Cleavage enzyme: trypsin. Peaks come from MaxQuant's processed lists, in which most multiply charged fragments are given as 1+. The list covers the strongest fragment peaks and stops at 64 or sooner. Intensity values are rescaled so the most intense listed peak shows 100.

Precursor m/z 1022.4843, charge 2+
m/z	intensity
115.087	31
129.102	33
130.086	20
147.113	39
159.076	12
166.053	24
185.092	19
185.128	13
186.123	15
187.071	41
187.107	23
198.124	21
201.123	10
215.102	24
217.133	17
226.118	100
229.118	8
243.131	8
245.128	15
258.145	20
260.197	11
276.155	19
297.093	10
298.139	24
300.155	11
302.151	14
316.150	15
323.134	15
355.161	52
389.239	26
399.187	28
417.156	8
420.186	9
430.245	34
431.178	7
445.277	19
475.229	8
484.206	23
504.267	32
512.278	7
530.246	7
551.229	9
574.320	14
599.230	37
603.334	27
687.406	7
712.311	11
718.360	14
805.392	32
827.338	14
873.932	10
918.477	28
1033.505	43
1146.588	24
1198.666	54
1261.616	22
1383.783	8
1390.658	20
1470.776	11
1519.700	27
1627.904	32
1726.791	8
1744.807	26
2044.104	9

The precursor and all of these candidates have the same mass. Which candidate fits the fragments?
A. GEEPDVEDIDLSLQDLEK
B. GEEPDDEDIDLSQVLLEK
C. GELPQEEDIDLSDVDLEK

C, GELPQEEDIDLSDVDLEK.

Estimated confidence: 0.99
Fragment ions:
129.10  y1-H2O
130.09  y1-NH3
147.11  y1
159.08  a2
187.07  b2
258.15  y2-H2O
276.16  y2
298.14  internal-DLS-H2O
300.16  b3
316.15  internal-DLS
355.16  internal-PQE
389.24  y3
431.18  internal-DLSD
484.21  internal-PQEE
504.27  y4
599.23  internal-PQEED
603.33  y5
712.31  internal-PQEEDI
718.36  y6
805.39  y7
918.48  y8
1033.51  y9
1146.59  y10
1261.62  y11
1390.66  y12
1519.70  y13
1726.79  y15-H2O
1744.81  y15